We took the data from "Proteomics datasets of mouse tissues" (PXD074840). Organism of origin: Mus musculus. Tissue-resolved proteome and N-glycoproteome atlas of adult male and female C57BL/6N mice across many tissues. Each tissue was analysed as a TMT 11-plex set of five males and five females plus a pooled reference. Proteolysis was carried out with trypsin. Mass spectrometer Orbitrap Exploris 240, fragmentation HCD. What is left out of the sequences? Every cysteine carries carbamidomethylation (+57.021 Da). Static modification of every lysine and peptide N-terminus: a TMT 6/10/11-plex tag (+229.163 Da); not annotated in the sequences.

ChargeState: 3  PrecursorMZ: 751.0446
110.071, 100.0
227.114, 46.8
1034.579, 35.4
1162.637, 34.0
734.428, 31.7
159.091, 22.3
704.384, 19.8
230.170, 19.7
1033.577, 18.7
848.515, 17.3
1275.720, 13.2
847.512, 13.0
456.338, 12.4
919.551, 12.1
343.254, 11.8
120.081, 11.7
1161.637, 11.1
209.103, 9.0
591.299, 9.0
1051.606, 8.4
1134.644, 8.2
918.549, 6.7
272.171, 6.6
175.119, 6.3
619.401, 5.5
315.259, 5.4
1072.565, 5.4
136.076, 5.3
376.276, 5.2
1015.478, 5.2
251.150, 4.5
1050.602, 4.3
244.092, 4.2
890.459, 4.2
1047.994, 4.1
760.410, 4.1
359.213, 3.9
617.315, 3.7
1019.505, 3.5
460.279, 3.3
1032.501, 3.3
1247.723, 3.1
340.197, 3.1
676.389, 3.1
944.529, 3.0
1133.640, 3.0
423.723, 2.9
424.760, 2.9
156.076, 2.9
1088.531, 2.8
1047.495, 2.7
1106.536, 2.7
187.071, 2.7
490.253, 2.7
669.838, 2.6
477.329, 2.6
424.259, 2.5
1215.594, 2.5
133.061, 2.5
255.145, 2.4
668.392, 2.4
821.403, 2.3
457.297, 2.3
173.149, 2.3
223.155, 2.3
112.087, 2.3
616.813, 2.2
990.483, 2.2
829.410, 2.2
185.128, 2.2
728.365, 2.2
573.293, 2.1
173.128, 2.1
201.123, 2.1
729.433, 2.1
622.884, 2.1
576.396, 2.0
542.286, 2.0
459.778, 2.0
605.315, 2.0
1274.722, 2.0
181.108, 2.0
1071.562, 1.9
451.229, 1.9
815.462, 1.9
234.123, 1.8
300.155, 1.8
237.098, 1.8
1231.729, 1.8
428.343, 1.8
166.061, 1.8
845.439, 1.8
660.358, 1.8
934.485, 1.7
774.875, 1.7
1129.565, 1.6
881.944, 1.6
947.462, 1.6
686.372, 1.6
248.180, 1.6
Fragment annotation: R-NH3 immonium = 112.087; W immonium = 159.091; y1 = 175.119; cleaved tag = 230.170; y2-NH3 = 255.145; y2 = 272.171; b1 = 359.213; y6^2 = 423.723; b2 = 490.253; y4-NH3 = 542.286; y9^2 = 573.293; b3 = 591.299; y10^2 = 616.813; a4 = 676.389; b4-H2O = 686.372; b4 = 704.384; y5-NH3 = 728.365; y6-NH3 = 829.410; b5 = 890.459; b14^2 = 990.483; y8-NH3 = 1015.478; b6 = 1019.505; y8 = 1032.501; b7-H2O = 1088.531; b7 = 1106.536; y10-NH3 = 1215.594
Peptide matches:
  EMTLWESLGETWMRPR (prob. 99%)
Mods: only the fixed ones | Formula: C97[13C]4H156N25[15N]O28S2 | Monoisotopic mass: 2250.1128 Da | Precursor mass error: -0.4 ppm | Backbone bonds with an ion: 11 of 15 | From protein: Epidermal growth factor receptor kinase substrate 8-like protein 2 (Eps8l2, Q99K30) | Location: 391-406 | Protein's organism: Mus musculus | Residues the ladder does not order: G9-E10, T11-R14